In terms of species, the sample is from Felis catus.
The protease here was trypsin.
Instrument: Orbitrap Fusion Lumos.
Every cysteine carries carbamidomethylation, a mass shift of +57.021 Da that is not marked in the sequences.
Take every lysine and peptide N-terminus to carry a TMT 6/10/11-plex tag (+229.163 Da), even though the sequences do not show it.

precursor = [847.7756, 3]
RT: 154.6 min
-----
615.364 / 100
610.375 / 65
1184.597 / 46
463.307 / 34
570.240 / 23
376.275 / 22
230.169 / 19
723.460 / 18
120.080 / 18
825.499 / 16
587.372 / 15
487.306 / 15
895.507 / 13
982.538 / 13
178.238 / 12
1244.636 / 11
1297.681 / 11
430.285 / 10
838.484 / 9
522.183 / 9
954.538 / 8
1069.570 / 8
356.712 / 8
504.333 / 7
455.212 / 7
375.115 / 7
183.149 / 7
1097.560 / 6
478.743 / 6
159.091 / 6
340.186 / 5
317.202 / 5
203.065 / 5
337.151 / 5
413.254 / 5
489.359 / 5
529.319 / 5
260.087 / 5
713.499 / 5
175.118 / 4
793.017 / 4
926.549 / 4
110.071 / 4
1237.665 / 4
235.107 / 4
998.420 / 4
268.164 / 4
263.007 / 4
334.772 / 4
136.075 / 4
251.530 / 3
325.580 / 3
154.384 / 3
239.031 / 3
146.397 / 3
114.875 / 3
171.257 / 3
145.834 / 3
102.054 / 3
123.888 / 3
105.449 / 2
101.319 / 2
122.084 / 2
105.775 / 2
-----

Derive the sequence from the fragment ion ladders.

A precursor at m/z 847.7756 with charge 3+ means a neutral mass of 2540.305 Da.

y series read C-terminus first; origin at water plus a proton (19.018):
y1 376.275: +357.257 = K(+229.16)
y2 463.307: +87.032 = S
y3 610.375: +147.068 = F
y4 723.460: +113.085 = L/I
y5 838.484: +115.024 = D
y6 895.507: +57.023 = G
y7 982.538: +87.031 = S
y8 1097.560: +115.022 = D
y9 1244.636: +147.076 = F
Taking the last y ion from MH+ leaves 1296.68 = residues not identified by this step

b ions: N-terminus first, starting mass one proton (1.007):
b1 317.202: +316.195 = S with the terminal +229.16
b2 430.285: +113.083 = L/I
b3 487.306: +57.021 = G
b4 615.364: +128.058 = Q
b6 825.499: +210.135 = a gap that fits L/I + P (order open)
b7 954.538: +129.039 = E
b8 1069.570: +115.032 = D
b9 1184.597: +115.027 = D
b10 1297.681: +113.084 = L/I

These singly charged ions give only part of the sequence: SLGQ{210.135}EDDLFDSGDLFSK. L = Leu or Ile.

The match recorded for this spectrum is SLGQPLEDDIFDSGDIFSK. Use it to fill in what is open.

210.135: PL, 210.137 by calculation
Its calculated mass is 2540.305 Da, and the precursor gives 2540.305.

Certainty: 99%
Fragment ions:
* 102.054 = imm(E)
* 120.080 = imm(F)
* 203.065 = DS internal
* 230.169 = whole tag
* 235.107 = FS internal
* 260.087 = DSG internal
* 317.202 = b1+
* 340.186 = PLE internal
* 375.115 = DSGD internal
* 376.275 = y1+
* 430.285 = b2+
* 455.212 = PLED internal
* 463.307 = y2+
* 487.306 = b3+
* 570.240 = PLEDD internal
* 587.372 = a4+
* 610.375 = y3+
* 615.364 = b4+
* 723.460 = y4+
* 825.499 = b6+
* 838.484 = y5+
* 895.507 = y6+
* 926.549 = a7+
* 954.538 = b7+
* 982.538 = y7+
* 1069.570 = b8+
* 1097.560 = y8+
* 1184.597 = b9+
* 1244.636 = y9+
* 1297.681 = b10+